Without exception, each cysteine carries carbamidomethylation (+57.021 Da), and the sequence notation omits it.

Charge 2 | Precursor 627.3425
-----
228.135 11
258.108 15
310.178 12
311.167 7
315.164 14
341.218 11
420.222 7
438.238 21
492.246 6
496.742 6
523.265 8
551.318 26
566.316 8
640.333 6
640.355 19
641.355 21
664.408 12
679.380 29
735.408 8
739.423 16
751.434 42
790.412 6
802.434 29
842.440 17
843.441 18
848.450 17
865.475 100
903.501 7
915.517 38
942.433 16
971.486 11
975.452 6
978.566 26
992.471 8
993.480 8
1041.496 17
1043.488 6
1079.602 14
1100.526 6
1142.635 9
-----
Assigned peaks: 310.178 y2, 438.238 y3, 551.318 y4, 664.408 y5, 751.434 y6, 865.475 y7, 978.566 y8, 1079.602 y9, 420.222 y3-H2O, 848.450 y7-NH3, 258.108 b3-H2O, 228.135 internal-IN
Call: SSTINSLLQYK (99%)
Modifications: none
Formula: C55H92N14O19
Explained intensity: 46%
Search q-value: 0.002
Neutral mass: 1252.670 Da
Order taken from the database: Y10-K11

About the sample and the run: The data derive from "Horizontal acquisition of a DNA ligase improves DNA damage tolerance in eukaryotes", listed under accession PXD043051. The sample is from Adineta vaga. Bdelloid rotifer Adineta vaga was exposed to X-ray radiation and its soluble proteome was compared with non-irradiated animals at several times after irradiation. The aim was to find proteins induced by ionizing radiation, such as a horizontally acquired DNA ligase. Conditions of this sample: material: whole animal soluble protein extract. Peptides were generated by digestion with trypsin. Spectrometer: timsTOF Pro.